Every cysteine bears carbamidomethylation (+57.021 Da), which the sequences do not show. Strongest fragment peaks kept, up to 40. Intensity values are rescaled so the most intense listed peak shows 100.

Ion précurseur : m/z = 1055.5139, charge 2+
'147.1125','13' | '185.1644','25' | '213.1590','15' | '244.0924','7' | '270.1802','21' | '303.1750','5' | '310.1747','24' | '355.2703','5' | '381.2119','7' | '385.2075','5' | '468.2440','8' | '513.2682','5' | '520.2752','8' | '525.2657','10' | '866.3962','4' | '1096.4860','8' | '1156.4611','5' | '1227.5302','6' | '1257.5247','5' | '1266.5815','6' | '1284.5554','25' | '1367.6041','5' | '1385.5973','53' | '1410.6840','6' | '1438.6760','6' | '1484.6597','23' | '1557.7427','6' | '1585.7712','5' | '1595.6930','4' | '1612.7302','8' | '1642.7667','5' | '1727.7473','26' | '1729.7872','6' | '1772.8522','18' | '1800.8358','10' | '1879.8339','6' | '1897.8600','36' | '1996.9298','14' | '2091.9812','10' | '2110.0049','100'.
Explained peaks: 147.1125 -> y1 +K, 310.1747 -> y2 +Y, 381.2119 -> y3 +A, 468.2440 -> y4 +S, 525.2657 -> y5 +G, 1096.4860 -> y10, 1227.5302 -> y11 +M, 1284.5554 -> y12 +G, 1385.5973 -> y13 +T, 1484.6597 -> y14 +V, 1612.7302 -> y15 +Q, 1727.7473 -> y16 +D, 1897.8600 -> y18 +GL, 1996.9298 -> y19 +V, 213.1590 -> b2 +IV, 270.1802 -> b3 +G, 1266.5815 -> b12, 1438.6760 -> b14 +TA, 1642.7667 -> b16 +FG, 1729.7872 -> b17 +S, 1800.8358 -> b18 +A, 1595.6930 -> y15-NH3, 1879.8339 -> y18-H2O, 185.1644 -> a2, 1410.6840 -> a14, 1772.8522 -> a18, 2110.0049 -> prec, 244.0924 -> DQ internal, 385.2075 -> VGLD internal
Interpretation: IVGLDQVTGMTETAFGSAYK + a sodium ion in place of a proton (+21.982 Da) (site open) (confidence 0.90)
Observed mass: 2109.013 Da

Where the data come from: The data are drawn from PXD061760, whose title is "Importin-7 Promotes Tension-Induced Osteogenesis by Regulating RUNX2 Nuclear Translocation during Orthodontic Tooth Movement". The analysed material came from Rattus norvegicus. Experimental condition: material: bone marrow mesenchymal stem cells (lysate); pull-down: IgG control; extract: immunoprecipitate. Digestion protease: trypsin. Acquisition was done on Q Exactive. These are deconvoluted peaks, so an ion of higher charge, the precursor included, can appear at its 1+ m/z.